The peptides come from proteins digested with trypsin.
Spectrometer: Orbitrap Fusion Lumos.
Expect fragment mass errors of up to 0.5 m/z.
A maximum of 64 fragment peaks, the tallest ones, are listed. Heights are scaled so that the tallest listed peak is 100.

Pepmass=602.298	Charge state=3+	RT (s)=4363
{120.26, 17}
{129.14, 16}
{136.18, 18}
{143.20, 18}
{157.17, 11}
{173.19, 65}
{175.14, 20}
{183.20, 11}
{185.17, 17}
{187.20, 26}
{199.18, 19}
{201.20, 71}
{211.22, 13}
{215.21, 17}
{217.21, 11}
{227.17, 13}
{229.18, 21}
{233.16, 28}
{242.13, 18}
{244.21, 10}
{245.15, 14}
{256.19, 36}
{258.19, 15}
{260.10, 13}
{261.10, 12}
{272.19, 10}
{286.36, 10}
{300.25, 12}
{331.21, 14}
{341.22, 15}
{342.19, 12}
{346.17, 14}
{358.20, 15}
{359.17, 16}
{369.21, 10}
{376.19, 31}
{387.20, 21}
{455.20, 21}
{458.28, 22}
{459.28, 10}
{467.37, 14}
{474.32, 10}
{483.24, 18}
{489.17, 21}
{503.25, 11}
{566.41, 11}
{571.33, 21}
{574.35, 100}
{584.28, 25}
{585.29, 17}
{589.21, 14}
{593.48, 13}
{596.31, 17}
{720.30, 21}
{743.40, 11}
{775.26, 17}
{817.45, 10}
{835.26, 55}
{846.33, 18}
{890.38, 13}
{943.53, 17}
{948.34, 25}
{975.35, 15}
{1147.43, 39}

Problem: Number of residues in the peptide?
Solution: It contains 16 residues.

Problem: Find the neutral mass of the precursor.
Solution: 1803.872 Da [(m/z − 1.00728) × 3].

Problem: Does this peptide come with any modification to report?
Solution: Yes, namely carbamidomethylation on C9.

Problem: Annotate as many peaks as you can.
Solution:
| m/z | ion |
|---|---|
| 120.26 | F immonium |
| 157.17 | y1-H2O |
| 173.19 | a2 |
| 175.14 | y1 |
| 183.20 | b2-H2O |
| 201.20 | b2 |
| 242.13 | y4^2 |
| 272.19 | a3 or y2-NH3 |
| 300.25 | b3 |
| 346.17 | y3 |
| 458.28 | b9^2 |
| 483.24 | y4 |
| 574.35 | y9^2 |
| 596.31 | y5 |
| 743.40 | y6 |
| 890.38 | y7 |
| 1147.43 | y9 |

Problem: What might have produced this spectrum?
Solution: SLVDSGVPC[+57.0215]FFIHGNR 99%

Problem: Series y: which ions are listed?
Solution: y1, y3, y4, y5, y6, y7 and y9.

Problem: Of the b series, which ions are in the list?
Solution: b2, b3 and b9.

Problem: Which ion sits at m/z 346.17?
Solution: The signal at m/z 346.17 is annotated y3: the last 3 residues (GNR), charge 1+.